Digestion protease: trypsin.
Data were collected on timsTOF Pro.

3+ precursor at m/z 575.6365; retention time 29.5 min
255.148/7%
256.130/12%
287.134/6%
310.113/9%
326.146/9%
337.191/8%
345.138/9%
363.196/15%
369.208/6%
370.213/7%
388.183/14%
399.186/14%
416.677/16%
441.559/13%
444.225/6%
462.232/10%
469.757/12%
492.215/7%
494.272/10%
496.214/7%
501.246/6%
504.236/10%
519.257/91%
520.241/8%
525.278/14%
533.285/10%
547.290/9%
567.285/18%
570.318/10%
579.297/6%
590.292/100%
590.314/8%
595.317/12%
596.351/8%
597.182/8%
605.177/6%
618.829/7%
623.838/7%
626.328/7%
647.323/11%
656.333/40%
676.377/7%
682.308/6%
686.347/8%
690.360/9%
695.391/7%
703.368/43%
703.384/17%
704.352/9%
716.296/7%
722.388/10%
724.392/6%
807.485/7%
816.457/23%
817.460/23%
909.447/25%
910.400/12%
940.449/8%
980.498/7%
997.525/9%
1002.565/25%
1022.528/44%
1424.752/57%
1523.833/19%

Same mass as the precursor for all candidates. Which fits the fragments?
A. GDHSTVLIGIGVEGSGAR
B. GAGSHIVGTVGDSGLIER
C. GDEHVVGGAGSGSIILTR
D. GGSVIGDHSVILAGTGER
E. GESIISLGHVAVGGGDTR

Best fit: D
Totals of matched b and y ions: 1 for A, 0 for B, 0 for C, 12 for D and 0 for E.

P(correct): 99%
Peak annotations:
* 462.23 = y4
* 519.26 = y5
* 590.29 = y6
* 703.37 = y7
* 816.46 = y8
* 1002.57 = y10
* 570.32 = y11++
* 656.33 = y13++
* 1424.75 = y14
* 1523.83 = y15
* 909.45 = b10
* 1022.53 = b11
* 287.13 = y2-NH3
* 444.23 = y4-H2O
* 501.25 = y5-H2O
* 686.35 = y7-NH3
* 618.83 = y12-H2O++
* 647.32 = y13-H2O++
* 704.35 = y14-NH3++
* 310.11 = int(GDH)
* 817.46 = y8 isotope